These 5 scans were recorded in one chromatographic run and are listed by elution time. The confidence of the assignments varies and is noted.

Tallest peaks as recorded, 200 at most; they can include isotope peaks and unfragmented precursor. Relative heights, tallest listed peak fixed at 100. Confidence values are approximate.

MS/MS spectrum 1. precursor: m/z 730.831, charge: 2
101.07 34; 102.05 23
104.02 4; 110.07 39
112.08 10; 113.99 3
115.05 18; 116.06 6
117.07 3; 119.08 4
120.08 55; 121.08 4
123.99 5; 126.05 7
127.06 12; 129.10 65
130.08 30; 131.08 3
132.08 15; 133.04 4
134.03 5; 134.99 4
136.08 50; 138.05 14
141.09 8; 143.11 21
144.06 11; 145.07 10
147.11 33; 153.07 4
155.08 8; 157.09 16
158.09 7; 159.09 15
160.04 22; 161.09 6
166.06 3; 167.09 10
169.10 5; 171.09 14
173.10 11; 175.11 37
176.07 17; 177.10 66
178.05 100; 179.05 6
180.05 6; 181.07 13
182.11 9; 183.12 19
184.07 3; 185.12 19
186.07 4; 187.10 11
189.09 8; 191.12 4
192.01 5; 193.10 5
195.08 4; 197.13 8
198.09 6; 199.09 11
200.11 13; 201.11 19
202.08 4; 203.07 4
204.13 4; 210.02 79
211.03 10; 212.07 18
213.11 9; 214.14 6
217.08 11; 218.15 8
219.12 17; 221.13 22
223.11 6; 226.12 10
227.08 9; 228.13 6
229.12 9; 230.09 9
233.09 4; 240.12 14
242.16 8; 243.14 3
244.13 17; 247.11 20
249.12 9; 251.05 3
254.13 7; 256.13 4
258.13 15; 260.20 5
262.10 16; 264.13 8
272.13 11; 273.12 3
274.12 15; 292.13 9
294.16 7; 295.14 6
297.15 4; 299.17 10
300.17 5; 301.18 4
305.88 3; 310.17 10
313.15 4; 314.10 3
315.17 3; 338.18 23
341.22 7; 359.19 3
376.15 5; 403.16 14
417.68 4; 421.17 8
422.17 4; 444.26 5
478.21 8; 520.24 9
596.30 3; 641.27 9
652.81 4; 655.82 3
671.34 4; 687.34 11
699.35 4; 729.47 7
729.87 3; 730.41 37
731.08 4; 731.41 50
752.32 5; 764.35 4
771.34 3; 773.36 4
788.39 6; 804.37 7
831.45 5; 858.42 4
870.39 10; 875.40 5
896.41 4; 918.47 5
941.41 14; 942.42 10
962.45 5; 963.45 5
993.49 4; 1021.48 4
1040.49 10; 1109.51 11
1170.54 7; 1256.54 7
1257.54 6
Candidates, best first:
  [Carbamidomethyl]-FSEVATQYSEDK [70%]
Ions assigned:
* 478.21 = y_4
* 641.27 = y_5
* 870.39 = y_7
* 941.41 = y_8
* 1040.49 = y_9
* 1256.54 = y_11
* 292.13 = b_2
* 421.17 = b_3
* 520.24 = b_4
* 752.32 = y_6-NH3
* 274.12 = b_2-H2O
* 403.16 = b_3-H2O
* 177.10 = a_1
* 264.13 = a_2
* 102.05 = E immonium
* 120.08 = F immonium
* 136.08 = Y immonium
* 121.08 = F immonium isotope
* 422.17 = b_3 isotope
* 942.42 = y_8 isotope
* 1257.54 = y_11 isotope

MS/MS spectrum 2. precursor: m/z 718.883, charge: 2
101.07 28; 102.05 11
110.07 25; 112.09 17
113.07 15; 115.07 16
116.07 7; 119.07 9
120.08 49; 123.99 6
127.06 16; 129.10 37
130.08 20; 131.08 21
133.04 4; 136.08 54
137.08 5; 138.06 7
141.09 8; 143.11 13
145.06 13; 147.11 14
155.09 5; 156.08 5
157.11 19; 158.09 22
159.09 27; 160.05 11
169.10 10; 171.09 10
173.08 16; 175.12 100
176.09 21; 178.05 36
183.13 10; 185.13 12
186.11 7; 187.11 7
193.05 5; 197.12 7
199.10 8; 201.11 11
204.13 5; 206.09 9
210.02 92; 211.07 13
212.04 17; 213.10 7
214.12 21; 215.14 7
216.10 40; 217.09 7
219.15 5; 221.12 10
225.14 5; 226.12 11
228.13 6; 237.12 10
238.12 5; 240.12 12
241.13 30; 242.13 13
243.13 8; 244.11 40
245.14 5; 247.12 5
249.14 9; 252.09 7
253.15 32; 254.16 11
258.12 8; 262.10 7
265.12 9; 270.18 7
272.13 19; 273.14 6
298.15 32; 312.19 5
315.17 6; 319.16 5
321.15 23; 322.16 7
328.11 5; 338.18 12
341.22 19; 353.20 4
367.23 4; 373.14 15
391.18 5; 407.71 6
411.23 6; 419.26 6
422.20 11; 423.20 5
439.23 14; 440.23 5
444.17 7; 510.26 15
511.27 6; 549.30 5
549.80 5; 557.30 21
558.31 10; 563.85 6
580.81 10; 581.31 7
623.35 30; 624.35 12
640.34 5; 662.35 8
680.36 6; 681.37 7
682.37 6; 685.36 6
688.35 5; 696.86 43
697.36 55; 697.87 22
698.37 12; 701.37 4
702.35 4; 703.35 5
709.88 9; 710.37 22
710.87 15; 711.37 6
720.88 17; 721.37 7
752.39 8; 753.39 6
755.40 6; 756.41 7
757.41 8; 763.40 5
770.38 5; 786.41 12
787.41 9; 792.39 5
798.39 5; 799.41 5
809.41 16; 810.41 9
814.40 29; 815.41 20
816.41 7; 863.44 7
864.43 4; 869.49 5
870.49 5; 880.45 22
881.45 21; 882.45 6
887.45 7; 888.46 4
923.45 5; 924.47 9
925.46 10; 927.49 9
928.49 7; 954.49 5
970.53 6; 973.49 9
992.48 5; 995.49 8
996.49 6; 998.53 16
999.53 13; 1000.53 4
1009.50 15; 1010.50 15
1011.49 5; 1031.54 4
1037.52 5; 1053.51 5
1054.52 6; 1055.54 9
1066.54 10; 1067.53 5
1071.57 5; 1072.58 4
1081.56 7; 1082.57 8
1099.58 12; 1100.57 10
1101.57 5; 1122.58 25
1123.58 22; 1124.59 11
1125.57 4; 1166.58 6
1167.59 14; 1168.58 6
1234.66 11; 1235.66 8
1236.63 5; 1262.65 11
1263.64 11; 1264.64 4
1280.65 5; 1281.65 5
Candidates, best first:
  [Carbamidomethyl]-TRLEQEIATYR [40%]
  TRLE[Carbamidomethyl]QEIATYR [10%]
Localization is not certain.
Ions assigned (top candidate):
* 175.12 = y_1
* 338.18 = y_2
* 439.23 = y_3
* 510.26 = y_4
* 623.35 = y_5
* 752.39 = y_6
* 880.45 = y_7
* 1009.50 = y_8
* 1122.58 = y_9
* 315.17 = b_2
* 557.30 = b_4
* 685.36 = b_5
* 814.40 = b_6
* 407.71 = b_6 2+
* 927.49 = b_7
* 998.53 = b_8
* 1099.58 = b_9
* 1262.65 = b_10
* 157.11 = y_1-H2O
* 158.09 = y_1-NH3
* 321.15 = y_2-NH3
* 422.20 = y_3-NH3
* 863.44 = y_7-NH3
* 992.48 = y_8-NH3
* 298.15 = b_2-NH3
* 411.23 = b_3-NH3
* 1081.56 = b_9-H2O
* 131.08 = a_1
* 786.41 = a_6
* 970.53 = a_8
* 1071.57 = a_9
* 709.88 = precursor-H2O 2+
* 710.37 = precursor-NH3 2+
* 102.05 = E immonium
* 112.09 = R-NH3 immonium
* 136.08 = Y immonium
* 137.08 = Y immonium isotope
* 322.16 = y_2-NH3 isotope
* 423.20 = y_3-NH3 isotope
* 440.23 = y_3 isotope
* 511.27 = y_4 isotope
* 558.31 = b_4 isotope
* 624.35 = y_5 isotope
* 710.87 = precursor-NH3 2+ isotope
* 711.37 = precursor-NH3 2+ 2nd isotope
* 787.41 = a_6 isotope
* 815.41 = b_6 isotope
* 816.41 = b_6 2nd isotope
* 864.43 = y_7-NH3 isotope
* 881.45 = y_7 isotope
* 882.45 = y_7 2nd isotope
* 928.49 = b_7 isotope
* 999.53 = b_8 isotope
* 1010.50 = y_8 isotope
* 1011.49 = y_8 2nd isotope
* 1072.58 = a_9 isotope
* 1123.58 = y_9 isotope
* 1124.59 = y_9 2nd isotope
* 1263.64 = b_10 isotope
* 1264.64 = b_10 2nd isotope

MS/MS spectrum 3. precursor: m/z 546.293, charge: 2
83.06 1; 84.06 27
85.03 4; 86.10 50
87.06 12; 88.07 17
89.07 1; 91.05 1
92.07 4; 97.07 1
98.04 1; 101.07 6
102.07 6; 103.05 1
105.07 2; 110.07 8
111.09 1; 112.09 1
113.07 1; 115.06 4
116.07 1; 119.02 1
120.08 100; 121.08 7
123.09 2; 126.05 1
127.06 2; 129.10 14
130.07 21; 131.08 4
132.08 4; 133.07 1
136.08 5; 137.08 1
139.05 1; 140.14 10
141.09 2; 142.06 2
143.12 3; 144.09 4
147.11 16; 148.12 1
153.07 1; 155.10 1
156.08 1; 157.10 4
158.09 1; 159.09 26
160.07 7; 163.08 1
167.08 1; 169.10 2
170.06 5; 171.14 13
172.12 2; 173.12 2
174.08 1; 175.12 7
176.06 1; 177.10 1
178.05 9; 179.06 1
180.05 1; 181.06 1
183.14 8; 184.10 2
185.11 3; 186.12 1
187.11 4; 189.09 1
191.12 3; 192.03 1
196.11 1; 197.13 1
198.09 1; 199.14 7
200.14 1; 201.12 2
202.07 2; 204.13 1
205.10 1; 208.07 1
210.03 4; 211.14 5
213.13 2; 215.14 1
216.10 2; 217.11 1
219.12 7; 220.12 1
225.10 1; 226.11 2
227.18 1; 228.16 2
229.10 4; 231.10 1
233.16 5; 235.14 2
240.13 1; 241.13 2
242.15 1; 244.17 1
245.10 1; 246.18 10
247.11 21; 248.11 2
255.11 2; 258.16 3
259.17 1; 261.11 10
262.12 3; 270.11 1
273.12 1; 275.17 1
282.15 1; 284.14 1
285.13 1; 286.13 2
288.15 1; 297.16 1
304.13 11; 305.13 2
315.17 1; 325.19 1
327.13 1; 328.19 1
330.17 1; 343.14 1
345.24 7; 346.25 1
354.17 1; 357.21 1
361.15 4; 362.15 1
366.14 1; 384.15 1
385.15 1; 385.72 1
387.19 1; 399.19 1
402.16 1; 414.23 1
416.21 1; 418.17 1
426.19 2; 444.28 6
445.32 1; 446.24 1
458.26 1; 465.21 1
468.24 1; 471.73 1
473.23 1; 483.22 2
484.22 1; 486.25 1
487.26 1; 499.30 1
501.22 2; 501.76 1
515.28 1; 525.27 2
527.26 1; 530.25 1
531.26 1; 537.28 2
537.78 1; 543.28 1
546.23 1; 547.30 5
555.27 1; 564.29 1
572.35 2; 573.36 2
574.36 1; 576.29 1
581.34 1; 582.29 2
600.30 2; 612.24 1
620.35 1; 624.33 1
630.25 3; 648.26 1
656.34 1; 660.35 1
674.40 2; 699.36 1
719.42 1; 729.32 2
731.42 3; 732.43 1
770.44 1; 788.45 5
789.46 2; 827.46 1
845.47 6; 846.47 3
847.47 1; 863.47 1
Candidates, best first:
  [Formyl]-AFGGGTEVVVK [85%]
Ions assigned:
* 147.11 = y_1
* 246.18 = y_2
* 573.36 = y_5
* 674.40 = y_6
* 731.42 = y_7
* 788.45 = y_8
* 845.47 = y_9
* 247.11 = b_2
* 304.13 = b_3
* 361.15 = b_4
* 418.17 = b_5
* 648.26 = b_7
* 357.21 = y_7-H2O 2+
* 770.44 = y_8-H2O
* 385.72 = y_8-H2O 2+
* 827.46 = y_9-H2O
* 414.23 = y_9-H2O 2+
* 343.14 = b_4-H2O
* 630.25 = b_7-H2O
* 729.32 = b_8-H2O
* 219.12 = a_2
* 537.28 = precursor-H2O 2+
* 198.09 = internal-GGT-H2O
* 216.10 = internal-GGT
* 262.12 = internal-FGG
* 273.12 = internal-GGGT
* 328.19 = internal-EVV
* 330.17 = internal-TEV
* 387.19 = internal-GTEV
* 120.08 = F immonium
* 121.08 = F immonium isotope
* 148.12 = y_1 isotope
* 305.13 = b_3 isotope
* 362.15 = b_4 isotope
* 537.78 = precursor-H2O 2+ isotope
* 732.43 = y_7 isotope
* 789.46 = y_8 isotope
* 846.47 = y_9 isotope
* 847.47 = y_9 2nd isotope

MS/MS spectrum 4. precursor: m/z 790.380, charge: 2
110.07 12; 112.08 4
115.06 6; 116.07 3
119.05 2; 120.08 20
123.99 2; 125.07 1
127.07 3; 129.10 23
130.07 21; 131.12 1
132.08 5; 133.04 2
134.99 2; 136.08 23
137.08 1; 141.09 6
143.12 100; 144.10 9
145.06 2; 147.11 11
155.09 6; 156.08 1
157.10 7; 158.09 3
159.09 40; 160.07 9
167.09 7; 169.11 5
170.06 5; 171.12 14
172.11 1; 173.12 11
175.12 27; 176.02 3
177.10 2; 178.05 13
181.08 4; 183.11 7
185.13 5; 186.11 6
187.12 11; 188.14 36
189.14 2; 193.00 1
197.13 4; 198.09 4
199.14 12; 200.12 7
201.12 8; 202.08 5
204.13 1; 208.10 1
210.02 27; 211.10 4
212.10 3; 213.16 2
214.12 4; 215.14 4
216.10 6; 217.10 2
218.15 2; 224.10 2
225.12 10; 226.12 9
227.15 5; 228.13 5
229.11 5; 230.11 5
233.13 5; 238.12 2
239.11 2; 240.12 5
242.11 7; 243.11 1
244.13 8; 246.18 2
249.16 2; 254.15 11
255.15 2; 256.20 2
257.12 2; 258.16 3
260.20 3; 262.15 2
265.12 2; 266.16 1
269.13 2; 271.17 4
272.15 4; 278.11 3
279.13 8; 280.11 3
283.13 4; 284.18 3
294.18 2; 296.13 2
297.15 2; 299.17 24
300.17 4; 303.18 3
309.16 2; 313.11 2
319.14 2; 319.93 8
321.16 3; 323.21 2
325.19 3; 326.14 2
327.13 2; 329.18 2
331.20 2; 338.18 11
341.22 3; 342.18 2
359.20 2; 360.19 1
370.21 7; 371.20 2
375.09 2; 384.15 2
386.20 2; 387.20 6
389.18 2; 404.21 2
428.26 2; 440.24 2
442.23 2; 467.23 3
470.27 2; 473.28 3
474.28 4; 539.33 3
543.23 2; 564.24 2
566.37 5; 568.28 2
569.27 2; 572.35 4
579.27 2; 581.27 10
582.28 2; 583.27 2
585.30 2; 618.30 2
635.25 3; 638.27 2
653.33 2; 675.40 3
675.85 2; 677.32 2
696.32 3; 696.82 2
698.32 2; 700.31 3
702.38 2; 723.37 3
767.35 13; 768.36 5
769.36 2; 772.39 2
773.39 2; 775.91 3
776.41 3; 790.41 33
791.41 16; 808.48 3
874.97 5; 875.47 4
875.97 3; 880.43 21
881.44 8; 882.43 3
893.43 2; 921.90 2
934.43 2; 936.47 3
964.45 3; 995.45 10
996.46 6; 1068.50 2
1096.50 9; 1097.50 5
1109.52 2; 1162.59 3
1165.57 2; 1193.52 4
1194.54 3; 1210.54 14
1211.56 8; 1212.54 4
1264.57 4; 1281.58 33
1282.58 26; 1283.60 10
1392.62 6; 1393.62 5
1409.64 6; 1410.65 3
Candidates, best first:
  [Carbamidomethyl]-LQANTDLWNEYR [90%]
Ions assigned:
* 175.12 = y_1
* 338.18 = y_2
* 467.23 = y_3
* 581.27 = y_4
* 767.35 = y_5
* 880.43 = y_6
* 995.45 = y_7
* 1096.50 = y_8
* 1210.54 = y_9
* 1281.58 = y_10
* 1409.64 = y_11
* 299.17 = b_2
* 370.21 = b_3
* 585.30 = b_5
* 700.31 = b_6
* 158.09 = y_1-NH3
* 321.16 = y_2-NH3
* 564.24 = y_4-NH3
* 1193.52 = y_9-NH3
* 1264.57 = y_10-NH3
* 1392.62 = y_11-NH3
* 696.32 = y_11-H2O 2+
* 143.12 = a_1
* 271.17 = a_2
* 198.09 = internal-NT-H2O
* 216.10 = internal-NT
* 136.08 = Y immonium
* 159.09 = W immonium
* 137.08 = Y immonium isotope
* 217.10 = internal-NT isotope
* 300.17 = b_2 isotope
* 696.82 = y_11-H2O 2+ isotope
* 881.44 = y_6 isotope
* 996.46 = y_7 isotope
* 1097.50 = y_8 isotope
* 1282.58 = y_10 isotope
* 1393.62 = y_11-NH3 isotope
* 1410.65 = y_11 isotope

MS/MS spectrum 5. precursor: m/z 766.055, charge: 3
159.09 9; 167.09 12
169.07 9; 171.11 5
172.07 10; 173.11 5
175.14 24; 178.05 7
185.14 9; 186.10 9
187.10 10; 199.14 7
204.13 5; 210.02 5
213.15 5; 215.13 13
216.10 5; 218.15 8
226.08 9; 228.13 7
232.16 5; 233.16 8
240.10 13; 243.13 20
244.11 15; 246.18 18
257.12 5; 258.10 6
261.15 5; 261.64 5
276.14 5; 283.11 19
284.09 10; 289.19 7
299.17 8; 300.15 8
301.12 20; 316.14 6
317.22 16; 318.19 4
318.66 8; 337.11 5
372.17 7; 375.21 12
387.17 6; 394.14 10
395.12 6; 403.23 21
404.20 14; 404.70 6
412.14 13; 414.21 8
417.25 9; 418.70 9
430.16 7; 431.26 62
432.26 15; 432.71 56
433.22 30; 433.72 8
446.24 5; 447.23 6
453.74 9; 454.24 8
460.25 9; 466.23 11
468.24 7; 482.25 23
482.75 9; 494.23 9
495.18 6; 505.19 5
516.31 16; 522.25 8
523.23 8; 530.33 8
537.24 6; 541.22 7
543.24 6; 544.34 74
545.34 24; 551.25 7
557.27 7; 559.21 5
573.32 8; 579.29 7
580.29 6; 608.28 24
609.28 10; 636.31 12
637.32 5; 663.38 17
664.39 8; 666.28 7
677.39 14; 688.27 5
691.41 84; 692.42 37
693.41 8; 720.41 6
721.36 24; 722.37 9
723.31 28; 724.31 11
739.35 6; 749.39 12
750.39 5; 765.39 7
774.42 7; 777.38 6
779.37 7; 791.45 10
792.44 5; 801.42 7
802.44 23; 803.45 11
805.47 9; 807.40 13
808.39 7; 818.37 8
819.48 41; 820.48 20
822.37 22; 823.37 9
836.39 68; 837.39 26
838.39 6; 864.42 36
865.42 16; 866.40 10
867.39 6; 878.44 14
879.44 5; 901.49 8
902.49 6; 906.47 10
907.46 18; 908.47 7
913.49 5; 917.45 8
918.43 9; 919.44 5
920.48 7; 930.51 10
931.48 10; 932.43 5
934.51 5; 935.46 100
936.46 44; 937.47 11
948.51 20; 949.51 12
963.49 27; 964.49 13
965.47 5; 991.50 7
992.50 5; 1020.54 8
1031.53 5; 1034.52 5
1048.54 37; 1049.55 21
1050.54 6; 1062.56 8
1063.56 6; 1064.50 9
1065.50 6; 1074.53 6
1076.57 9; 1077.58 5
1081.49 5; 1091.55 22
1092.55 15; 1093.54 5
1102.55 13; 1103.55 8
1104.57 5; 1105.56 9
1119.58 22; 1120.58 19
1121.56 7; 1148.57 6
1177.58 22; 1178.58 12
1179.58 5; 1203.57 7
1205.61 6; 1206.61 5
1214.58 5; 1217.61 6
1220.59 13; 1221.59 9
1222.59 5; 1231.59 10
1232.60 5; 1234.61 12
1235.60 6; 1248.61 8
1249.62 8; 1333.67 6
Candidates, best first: no reliable match

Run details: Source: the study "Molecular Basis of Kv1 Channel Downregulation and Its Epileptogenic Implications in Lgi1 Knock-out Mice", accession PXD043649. The specimen is from Mus musculus. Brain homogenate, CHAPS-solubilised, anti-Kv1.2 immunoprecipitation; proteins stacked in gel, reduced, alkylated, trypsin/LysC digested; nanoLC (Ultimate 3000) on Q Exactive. Enzyme used for proteolysis: trypsin. Spectra from Q Exactive.